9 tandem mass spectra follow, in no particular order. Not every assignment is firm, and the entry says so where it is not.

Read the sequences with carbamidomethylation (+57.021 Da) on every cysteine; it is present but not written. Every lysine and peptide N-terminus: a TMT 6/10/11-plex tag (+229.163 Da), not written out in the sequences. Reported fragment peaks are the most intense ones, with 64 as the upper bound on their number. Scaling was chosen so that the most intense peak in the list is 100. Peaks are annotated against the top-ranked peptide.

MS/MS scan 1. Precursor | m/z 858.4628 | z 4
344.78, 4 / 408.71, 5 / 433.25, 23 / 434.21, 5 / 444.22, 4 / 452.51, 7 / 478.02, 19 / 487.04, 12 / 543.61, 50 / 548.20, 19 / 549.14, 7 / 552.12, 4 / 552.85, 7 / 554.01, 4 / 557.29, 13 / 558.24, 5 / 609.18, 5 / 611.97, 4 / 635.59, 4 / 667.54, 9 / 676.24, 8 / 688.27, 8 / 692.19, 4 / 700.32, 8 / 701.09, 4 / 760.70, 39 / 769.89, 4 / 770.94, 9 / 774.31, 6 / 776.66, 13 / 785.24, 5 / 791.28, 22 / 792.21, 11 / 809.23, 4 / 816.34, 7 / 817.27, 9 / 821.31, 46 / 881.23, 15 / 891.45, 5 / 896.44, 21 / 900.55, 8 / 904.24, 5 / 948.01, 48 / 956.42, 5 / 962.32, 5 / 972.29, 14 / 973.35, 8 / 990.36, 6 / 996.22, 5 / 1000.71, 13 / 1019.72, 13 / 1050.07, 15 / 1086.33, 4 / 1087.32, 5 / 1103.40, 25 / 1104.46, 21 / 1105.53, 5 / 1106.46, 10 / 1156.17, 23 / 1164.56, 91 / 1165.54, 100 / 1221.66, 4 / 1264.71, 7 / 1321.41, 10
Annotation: 433.25 (y2) | 434.21 (y2 13C) | 444.22 (b2) | 548.20 (y3) | 549.14 (y3 13C) | 557.29 (b3) | 558.24 (b3 13C) | 667.54 (y10++) | 676.24 (y4) | 688.27 (b4) | 700.32 (b11++) | 760.70 (y11++) | 774.31 (y5-NH3) | 791.28 (y5) | 792.21 (y5 13C) | 816.34 (b5) | 821.31 (b13++) | 896.44 (y14++) | 948.01 (b16-H2O++ or b16-NH3++) | 956.42 (b16++) | 990.36 (b7) | 1050.07 (b17++) | 1103.40 (b8) | 1104.46 (b8 13C) | 1106.46 (y8) | 1164.56 (y19++)
First choice: TILMQSSLPQAQLASIWNLSDIDQDGK (prob. 0.99)

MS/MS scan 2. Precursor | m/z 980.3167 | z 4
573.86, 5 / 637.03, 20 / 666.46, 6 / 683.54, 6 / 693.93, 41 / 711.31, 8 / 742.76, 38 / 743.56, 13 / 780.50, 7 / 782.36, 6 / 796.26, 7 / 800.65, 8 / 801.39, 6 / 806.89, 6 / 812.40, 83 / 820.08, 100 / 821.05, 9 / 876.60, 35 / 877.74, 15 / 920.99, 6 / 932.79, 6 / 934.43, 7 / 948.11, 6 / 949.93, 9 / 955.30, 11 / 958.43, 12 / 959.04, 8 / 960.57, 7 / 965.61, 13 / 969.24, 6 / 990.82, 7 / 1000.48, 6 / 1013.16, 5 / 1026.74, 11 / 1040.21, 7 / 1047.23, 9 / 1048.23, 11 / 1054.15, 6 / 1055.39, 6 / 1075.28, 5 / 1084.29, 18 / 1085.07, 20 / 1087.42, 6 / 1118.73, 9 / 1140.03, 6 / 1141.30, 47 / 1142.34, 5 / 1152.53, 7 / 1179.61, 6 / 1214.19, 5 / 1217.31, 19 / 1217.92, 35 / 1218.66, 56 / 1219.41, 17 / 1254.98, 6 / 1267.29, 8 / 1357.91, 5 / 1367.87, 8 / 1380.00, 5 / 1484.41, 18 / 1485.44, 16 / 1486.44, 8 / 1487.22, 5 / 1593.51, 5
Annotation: 637.03 (b9++) | 800.65 (y5) | 812.40 (y18+++) | 820.08 (y11++) | 876.60 (y12++) | 1054.15 (y15++) | 1084.29 (b17++) | 1118.73 (y16++) | 1217.92 (y18++)
First choice: INVSEDCPQLVPTEEILIPVGEVKPITLK (prob. 0.90)

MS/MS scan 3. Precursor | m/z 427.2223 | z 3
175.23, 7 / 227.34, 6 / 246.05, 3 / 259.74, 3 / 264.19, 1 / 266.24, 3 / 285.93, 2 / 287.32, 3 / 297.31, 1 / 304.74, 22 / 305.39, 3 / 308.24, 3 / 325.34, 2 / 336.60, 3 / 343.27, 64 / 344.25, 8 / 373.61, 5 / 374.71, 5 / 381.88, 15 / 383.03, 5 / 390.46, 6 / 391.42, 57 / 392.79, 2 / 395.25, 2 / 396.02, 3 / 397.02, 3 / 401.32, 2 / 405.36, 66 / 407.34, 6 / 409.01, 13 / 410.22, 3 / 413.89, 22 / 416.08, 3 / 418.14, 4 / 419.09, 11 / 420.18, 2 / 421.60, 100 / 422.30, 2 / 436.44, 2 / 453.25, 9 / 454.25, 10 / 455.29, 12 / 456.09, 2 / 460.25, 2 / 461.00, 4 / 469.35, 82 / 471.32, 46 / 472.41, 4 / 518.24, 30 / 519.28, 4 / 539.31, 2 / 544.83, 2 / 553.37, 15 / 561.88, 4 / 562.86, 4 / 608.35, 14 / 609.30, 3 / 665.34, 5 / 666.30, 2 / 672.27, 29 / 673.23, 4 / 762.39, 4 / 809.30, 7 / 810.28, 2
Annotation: 175.23 (y1) | 304.74 (y5++) | 343.27 (y3) | 381.88 (y7++) | 405.36 (b5++) | 421.60 (parent-H2O+++) | 454.25 (y4-NH3) | 469.35 (b6++) | 471.32 (y4) | 472.41 (y4 13C) | 518.24 (b2) | 519.28 (b2 13C) | 553.37 (b8++) | 608.35 (y5) | 609.30 (y5 13C) | 665.34 (y6) | 666.30 (y6 13C) | 672.27 (b4) | 673.23 (b4 13C) | 762.39 (y7)
First choice: CQPGHQPAR (prob. 0.99)

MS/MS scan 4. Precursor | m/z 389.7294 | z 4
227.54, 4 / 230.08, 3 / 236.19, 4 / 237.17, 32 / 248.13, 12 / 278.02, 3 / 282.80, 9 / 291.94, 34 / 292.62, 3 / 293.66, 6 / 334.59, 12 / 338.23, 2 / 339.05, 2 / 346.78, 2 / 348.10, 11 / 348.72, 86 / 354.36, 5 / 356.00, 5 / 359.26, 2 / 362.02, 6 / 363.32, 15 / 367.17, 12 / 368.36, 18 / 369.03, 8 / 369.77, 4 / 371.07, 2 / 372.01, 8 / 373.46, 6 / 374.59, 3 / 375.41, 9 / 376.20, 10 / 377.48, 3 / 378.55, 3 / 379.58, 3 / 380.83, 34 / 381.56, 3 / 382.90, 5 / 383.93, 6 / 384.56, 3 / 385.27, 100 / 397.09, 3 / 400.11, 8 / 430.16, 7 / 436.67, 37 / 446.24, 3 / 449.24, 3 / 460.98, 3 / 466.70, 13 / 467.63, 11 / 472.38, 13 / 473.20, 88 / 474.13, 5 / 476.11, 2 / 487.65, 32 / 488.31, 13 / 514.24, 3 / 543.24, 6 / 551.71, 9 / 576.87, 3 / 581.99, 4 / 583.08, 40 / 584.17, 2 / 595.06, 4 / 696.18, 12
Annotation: 291.94 (b3++) | 367.17 (b1) | 368.36 (y7+++) | 376.20 (y1) | 380.83 (y4++) | 385.27 (parent-H2O++++) | 487.65 (y6++) | 551.71 (y7++)
First choice: HSQDVLRDK (prob. 0.98)

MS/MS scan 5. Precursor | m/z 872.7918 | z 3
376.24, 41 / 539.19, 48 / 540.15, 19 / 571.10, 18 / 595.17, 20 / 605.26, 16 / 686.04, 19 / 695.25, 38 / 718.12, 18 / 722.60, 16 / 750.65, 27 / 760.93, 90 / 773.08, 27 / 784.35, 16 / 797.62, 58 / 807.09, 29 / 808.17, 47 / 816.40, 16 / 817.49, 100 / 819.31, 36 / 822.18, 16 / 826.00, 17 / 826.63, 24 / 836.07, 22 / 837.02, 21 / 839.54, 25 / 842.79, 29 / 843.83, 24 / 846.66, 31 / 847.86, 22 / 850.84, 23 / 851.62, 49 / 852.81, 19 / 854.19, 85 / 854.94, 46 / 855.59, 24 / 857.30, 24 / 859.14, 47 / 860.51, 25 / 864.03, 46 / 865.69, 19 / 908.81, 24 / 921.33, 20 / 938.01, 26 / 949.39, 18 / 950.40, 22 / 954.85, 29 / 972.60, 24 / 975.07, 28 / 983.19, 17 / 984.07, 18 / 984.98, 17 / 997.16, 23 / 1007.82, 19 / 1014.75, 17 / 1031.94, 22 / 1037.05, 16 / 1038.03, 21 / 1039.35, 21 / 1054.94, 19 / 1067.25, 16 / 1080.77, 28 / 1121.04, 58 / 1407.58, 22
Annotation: 376.24 (y1) | 539.19 (y2) | 540.15 (y2 13C) | 605.26 (y8++) | 695.25 (b10-H2O++) | 760.93 (b11++) | 797.62 (y4) | 817.49 (b12++) | 819.31 (b5 or y12++) | 854.19 (y5) | 975.07 (b15++) | 1037.05 (y15++) | 1039.35 (b16++) | 1121.04 (b17++) | 1407.58 (b10)
First choice: LSNQFCDVTLLIEGEEYK (prob. 0.99)

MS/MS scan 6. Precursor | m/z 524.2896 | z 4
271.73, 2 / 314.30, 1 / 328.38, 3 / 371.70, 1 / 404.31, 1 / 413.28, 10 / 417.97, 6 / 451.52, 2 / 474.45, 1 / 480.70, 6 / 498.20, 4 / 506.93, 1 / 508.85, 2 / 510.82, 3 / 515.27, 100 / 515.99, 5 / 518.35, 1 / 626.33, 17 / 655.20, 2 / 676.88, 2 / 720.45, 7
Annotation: 328.38 (b4++) | 413.28 (b6-H2O++) | 417.97 (y9+++) | 480.70 (y11+++) | 515.27 (y2-NH3) | 626.33 (y9++) | 655.20 (b4) | 720.45 (y11++)
First choice: QSPISTPTS(ph)PGSLRK (prob. 0.45) / QSPIST(ph)PTSPGSLRK (prob. 0.25) / QSPISTPTSPGS(ph)LRK (prob. 0.10)

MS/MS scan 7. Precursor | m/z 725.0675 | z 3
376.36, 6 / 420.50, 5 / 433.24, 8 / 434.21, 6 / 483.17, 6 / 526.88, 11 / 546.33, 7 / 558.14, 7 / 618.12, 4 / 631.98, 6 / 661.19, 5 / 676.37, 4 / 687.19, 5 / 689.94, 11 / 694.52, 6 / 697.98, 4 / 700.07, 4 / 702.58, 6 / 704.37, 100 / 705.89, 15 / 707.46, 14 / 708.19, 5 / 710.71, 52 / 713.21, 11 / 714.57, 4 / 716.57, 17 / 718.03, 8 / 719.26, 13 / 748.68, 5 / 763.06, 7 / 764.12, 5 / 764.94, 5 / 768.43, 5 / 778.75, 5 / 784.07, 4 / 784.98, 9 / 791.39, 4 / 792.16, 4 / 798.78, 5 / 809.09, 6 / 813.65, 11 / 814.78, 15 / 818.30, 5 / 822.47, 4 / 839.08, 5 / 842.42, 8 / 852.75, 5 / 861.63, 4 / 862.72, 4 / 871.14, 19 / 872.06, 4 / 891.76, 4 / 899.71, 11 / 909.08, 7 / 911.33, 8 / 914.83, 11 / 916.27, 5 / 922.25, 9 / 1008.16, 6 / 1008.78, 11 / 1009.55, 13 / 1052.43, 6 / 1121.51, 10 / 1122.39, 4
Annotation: 433.24 (y2) | 526.88 (b7++) | 546.33 (y3) | 719.26 (parent-H2O+++) | 778.75 (b11++) | 809.09 (y12++) | 814.78 (b12++) | 871.14 (b13++) | 899.71 (b14++) | 911.33 (y6) | 914.83 (y14++) | 1052.43 (b7) | 1121.51 (y8) | 1122.39 (y8 13C)
First choice: DPDINMHPLFFALGK (prob. 0.99)

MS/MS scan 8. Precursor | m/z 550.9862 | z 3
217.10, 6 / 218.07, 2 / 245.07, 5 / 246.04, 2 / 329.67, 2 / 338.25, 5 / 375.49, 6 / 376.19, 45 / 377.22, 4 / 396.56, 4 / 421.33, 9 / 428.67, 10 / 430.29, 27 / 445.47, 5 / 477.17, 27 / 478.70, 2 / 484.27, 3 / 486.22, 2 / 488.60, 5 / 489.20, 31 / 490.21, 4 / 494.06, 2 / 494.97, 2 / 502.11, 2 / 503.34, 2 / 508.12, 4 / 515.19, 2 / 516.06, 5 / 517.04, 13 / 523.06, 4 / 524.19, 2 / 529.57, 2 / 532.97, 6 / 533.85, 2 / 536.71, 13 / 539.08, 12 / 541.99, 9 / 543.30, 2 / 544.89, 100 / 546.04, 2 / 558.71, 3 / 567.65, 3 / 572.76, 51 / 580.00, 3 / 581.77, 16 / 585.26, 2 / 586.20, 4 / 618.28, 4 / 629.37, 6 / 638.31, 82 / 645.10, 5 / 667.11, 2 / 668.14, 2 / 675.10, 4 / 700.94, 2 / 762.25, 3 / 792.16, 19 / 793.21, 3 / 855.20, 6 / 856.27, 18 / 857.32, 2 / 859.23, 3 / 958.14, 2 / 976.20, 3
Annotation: 376.19 (y1) | 377.22 (y1 13C) | 396.56 (b5++) | 421.33 (y5-H2O++) | 430.29 (y5++) | 488.60 (b7++) | 489.20 (y2) | 490.21 (y2 13C) | 544.89 (parent-H2O+++) | 572.76 (b8-H2O++) | 581.77 (b8++) | 638.31 (b9++) | 645.10 (b4) | 762.25 (y4) | 792.16 (b5) | 793.21 (b5 13C)
First choice: MIGNFPSWLK (prob. 0.99)

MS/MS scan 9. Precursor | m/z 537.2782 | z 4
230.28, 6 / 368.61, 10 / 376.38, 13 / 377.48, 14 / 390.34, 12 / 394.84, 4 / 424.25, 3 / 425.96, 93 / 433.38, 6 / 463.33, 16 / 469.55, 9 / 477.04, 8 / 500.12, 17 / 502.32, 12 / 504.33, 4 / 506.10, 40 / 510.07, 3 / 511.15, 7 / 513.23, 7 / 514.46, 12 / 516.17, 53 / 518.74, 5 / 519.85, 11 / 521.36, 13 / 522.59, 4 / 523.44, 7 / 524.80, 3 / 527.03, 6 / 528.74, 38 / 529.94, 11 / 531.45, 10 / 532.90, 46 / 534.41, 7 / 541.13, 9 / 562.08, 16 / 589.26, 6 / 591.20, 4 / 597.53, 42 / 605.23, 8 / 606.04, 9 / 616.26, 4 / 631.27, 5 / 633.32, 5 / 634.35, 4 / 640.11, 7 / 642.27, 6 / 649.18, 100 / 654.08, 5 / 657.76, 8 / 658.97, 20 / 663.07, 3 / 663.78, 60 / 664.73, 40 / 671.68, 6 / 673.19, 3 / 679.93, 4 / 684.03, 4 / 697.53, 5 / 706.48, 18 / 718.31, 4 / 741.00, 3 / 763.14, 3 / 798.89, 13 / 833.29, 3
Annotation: 368.61 (b4++) | 376.38 (y1) | 425.96 (b5++) | 463.33 (y2) | 469.55 (b6++) | 477.04 (y6++) | 500.12 (b10+++) | 514.46 (y11+++) | 521.36 (a2) | 532.90 (parent-H2O++++) | 534.41 (y3) | 541.13 (y7++) | 562.08 (b12+++) | 597.53 (b8++) | 605.23 (y8++) | 649.18 (y9++ or y4) | 706.48 (y10++)
First choice: RYGEDSEQFRDASK (prob. 0.99)

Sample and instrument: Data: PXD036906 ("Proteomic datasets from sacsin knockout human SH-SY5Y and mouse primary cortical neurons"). This sample is of Mus musculus origin. Proteins were digested with trypsin. The fragmentation method was CID. Fragment tolerance: 0.5 m/z.